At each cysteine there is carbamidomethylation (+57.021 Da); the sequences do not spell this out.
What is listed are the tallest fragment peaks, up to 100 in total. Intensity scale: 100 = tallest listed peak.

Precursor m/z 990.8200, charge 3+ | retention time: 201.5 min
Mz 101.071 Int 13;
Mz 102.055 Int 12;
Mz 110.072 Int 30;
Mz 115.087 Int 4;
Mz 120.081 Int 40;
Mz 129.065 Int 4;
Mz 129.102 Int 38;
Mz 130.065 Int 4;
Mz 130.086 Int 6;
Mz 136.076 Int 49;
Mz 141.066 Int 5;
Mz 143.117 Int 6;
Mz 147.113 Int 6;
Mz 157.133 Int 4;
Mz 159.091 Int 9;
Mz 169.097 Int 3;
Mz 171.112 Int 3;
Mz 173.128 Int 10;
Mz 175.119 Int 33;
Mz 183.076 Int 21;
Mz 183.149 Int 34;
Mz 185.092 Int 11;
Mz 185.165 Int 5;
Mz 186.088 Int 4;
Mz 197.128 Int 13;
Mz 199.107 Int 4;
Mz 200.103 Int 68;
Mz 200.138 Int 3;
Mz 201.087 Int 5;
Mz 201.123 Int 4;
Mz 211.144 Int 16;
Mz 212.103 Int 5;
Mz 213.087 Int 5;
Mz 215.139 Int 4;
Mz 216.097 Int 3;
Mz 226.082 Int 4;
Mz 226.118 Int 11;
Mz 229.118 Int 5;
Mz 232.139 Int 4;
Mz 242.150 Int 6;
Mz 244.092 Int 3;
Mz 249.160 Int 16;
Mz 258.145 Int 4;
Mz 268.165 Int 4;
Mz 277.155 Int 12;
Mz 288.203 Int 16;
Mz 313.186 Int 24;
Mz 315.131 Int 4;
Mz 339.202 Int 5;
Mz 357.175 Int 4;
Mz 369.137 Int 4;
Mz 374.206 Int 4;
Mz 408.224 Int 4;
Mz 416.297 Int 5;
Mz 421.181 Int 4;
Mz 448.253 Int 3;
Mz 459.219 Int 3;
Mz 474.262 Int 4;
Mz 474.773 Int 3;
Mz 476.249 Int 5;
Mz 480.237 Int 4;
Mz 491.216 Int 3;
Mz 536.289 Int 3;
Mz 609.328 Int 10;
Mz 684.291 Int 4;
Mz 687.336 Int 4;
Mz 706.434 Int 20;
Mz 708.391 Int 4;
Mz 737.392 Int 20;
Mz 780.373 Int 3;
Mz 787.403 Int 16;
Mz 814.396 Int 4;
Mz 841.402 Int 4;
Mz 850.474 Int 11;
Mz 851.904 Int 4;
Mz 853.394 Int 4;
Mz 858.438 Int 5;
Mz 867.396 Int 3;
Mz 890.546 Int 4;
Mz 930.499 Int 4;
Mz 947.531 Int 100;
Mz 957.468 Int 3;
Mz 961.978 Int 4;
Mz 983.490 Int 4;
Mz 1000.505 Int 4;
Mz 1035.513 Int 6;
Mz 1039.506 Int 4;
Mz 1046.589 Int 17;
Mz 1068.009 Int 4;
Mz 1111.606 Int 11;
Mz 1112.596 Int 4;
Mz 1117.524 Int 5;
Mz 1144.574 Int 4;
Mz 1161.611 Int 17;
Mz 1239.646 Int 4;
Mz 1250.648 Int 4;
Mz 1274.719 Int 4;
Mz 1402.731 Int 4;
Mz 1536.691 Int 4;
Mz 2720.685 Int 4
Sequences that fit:
1) AQLYIDCEKMENAELDVPIQSVFTR isolated at M+1, probability 0.90
Calculated mass: 2968.4310 Da
Backbone bonds with an ion: 11 of 24
Taxon: Homo sapiens
Precursor neutral mass: 2969.438 Da (M+1 peak)
Order taken from the database: A1-Q2, I5-E14, S21-T24
Annotation:
imm. Q 101.071
imm. E 102.055
imm. F 120.081
imm. Y 136.076
y1 175.119
b2-NH3 183.076
int PI-CO 183.149
int NA 186.088
int VP 197.128
b2 200.103
int AE 201.087
int ID-CO 201.123
int PI 211.144
int QS 216.097
int EN-H2O 226.082
int ID 229.118
int QL 242.150
int EN 244.092
int LY-CO 249.160
int EK 258.145
int LY 277.155
b3 313.186
int ENA 315.131
int PIQ 339.202
a4 448.253
b4-NH3 459.219
y8^2 474.262
b4 476.249
y5 609.328
b6-NH3 687.336
y6 737.392
y7 850.474
y8-NH3 930.499
y8 947.531
y9 1046.589
y10 1161.611
y11 1274.719

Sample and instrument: Organism: Homo sapiens. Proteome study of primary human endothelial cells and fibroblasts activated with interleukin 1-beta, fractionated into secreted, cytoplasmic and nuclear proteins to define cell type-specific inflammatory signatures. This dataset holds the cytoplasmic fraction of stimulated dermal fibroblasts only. Recorded for this sample: material: primary fibroblasts; treatment: interleukin 1-beta; extract: cytoplasmic fraction; method: Q Exactive, data-dependent, label-free. enzyme=trypsin. The data were collected using HCD fragmentation.